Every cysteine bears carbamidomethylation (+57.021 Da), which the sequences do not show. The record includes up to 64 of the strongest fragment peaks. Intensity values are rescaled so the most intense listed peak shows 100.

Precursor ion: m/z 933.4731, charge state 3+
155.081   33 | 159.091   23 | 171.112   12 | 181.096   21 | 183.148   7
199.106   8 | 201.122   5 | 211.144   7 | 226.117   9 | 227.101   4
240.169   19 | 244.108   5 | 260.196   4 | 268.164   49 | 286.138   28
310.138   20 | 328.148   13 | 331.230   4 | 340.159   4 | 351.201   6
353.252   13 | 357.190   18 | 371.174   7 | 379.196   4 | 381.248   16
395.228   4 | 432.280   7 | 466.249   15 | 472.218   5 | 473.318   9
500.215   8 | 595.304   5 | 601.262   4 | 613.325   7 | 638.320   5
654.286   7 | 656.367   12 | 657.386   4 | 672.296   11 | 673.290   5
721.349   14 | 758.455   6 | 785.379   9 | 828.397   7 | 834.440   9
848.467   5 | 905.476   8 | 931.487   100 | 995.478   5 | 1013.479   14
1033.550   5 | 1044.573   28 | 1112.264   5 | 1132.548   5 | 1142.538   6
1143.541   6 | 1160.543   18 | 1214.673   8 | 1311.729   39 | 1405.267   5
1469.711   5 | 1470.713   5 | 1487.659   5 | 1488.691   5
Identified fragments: 260.196 -> y2 | 331.230 -> y3 | 432.280 -> y4 | 721.349 -> y6 | 834.440 -> y7 | 931.487 -> y8 | 466.249 -> y8^2 | 1044.573 -> y9 | 1214.673 -> y11 | 1311.729 -> y12 | 656.367 -> y12^2 | 171.112 -> b2 | 357.190 -> b3 | 828.397 -> b7 | 1013.479 -> b10 | 1160.543 -> b11 | 995.478 -> b10-H2O | 1142.538 -> b11-H2O | 1132.548 -> a11 | 155.081 -> PG internal | 181.096 -> PT-H2O internal | 183.148 -> LP-CO internal | 199.106 -> PT internal | 211.144 -> LP internal | 227.101 -> EP internal | 244.108 -> GW internal | 268.164 -> PGI internal | 286.138 -> LGD internal | 310.138 -> PTE-H2O internal | 328.148 -> PTE internal | 371.174 -> PLC internal | 381.248 -> PGIL internal | 472.218 -> WLGD internal | 500.215 -> PLCE internal | 595.304 -> PTEPGI internal | 601.262 -> PLCET internal | 672.296 -> PLCETA internal | 159.091 -> immonium W | 1143.541 -> b11-H2O 13C
ID: LGWLGDWGGAFPTEPGILPLCETALK (fairly confident)
Mods: only the fixed ones; Mass error: -6.2 ppm; Backbone bonds with an ion: 14 of 25; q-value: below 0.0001; Protein match: Amidase family protein (SPO2583, Q5LQB0); Organism: Ruegeria pomeroyi; Precursor neutral mass: 2797.397 Da; Stretches of unproven order: L1-G2, L4-W7, G8-A10, P12-E14, G16-I17, C21-E22, L25-K26

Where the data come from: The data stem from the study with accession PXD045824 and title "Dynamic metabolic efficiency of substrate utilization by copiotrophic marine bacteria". Species in the dataset: Alteromonas macleodii and Ruegeria pomeroyi DSS-3. Sample conditions: strain: DSS-3; material: cells; medium: glucose + acetate. Digest: trypsin. The instrument was Orbitrap Fusion.